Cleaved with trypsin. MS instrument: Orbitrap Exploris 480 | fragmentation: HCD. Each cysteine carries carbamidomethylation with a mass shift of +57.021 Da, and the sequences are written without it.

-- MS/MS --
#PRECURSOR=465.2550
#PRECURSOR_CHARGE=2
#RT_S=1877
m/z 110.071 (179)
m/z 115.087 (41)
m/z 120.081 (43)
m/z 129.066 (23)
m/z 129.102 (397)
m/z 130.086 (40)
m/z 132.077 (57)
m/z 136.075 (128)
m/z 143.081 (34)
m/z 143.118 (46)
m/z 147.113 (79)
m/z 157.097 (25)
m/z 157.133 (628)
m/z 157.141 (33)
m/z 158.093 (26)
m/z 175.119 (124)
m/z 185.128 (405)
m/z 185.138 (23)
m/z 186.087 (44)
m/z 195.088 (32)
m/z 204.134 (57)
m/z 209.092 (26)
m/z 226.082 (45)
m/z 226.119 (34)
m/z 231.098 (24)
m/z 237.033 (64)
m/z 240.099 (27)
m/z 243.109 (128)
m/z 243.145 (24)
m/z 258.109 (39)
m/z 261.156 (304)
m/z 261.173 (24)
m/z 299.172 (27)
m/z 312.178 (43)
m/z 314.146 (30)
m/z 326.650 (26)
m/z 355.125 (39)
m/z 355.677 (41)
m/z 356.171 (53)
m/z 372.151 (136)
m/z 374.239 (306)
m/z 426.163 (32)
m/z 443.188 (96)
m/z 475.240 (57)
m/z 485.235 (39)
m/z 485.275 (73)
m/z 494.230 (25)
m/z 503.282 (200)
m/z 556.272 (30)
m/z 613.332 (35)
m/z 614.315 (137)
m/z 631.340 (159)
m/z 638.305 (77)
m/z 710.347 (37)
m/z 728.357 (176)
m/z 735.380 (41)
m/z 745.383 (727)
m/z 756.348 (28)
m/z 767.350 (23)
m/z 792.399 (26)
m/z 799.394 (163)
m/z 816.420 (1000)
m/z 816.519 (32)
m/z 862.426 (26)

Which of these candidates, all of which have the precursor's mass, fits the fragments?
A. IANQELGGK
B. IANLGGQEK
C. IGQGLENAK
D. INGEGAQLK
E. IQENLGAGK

Select A (IANQELGGK). The b and y ion matches total 11 for A, 6 for B, 4 for C, 2 for D and 4 for E.

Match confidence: confident, 99%
Peak annotations: y1-H2O+ 129.102 | y1-NH3+ 130.086 | y1+ 147.113 | a2+ 157.133 | internal AN-CO 158.093 | b2+ 185.128 | internal AN 186.087 | y2+ 204.134 | internal QE-H2O 240.099 | internal NQ 243.109 | y3-H2O+ 243.145 | internal QE 258.109 | y3+ 261.156 | b3+ 299.172 | internal ANQ 314.146 | internal NQE 372.151 | y4+ 374.239 | internal ANQE 443.188 | internal NQEL 485.235 | y5-H2O+ 485.275 | y5+ 503.282 | b5+ 556.272 | y6-H2O+ 613.332 | y6-NH3+ 614.315 | y6+ 631.340 | y7-NH3+ 728.357 | y7+ 745.383 | y8-NH3+ 799.394 | y8+ 816.420